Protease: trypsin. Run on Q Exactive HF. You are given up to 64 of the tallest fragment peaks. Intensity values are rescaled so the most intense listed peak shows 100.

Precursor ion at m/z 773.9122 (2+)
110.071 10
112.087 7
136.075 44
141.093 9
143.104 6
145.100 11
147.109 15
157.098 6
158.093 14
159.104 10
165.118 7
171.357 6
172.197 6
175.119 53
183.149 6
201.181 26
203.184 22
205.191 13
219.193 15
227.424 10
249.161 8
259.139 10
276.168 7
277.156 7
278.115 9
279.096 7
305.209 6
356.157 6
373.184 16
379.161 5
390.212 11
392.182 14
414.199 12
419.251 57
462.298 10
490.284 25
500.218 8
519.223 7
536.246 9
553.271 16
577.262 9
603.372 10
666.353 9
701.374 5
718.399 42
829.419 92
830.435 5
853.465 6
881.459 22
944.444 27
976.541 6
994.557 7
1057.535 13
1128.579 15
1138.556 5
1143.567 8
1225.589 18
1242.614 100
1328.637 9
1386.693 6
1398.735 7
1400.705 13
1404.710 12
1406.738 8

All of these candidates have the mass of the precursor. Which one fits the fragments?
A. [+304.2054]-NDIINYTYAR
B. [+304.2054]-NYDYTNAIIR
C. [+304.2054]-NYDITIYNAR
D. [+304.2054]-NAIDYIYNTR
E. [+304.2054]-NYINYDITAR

D ([+304.2054]-NAIDYIYNTR). Matched b and y ions per candidate: 3 for A, 3 for B, 3 for C, 15 for D and 3 for E.

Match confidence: 99%
Marked peaks: {"112.087": "Imm-R-NH3", "136.075": "Imm-Y", "158.093": "y1-NH3", "175.119": "y1", "249.161": "int(YI-CO)", "259.139": "y2-NH3", "276.168": "y2", "277.156": "int(YI)", "278.115": "int(YN)", "279.096": "int(DY)", "305.209": "tag ion", "373.184": "y3-NH3", "379.161": "int(YNT)", "390.212": "y3", "392.182": "int(IDY)", "419.251": "b1", "462.298": "a2", "490.284": "b2", "536.246": "y4-NH3", "553.271": "y4", "603.372": "b3", "666.353": "y5", "701.374": "b4-NH3", "718.399": "b4", "829.419": "y6", "853.465": "a5", "881.459": "b5", "944.444": "y7", "976.541": "b6-H2O", "994.557": "b6", "1057.535": "y8", "1128.579": "y9"}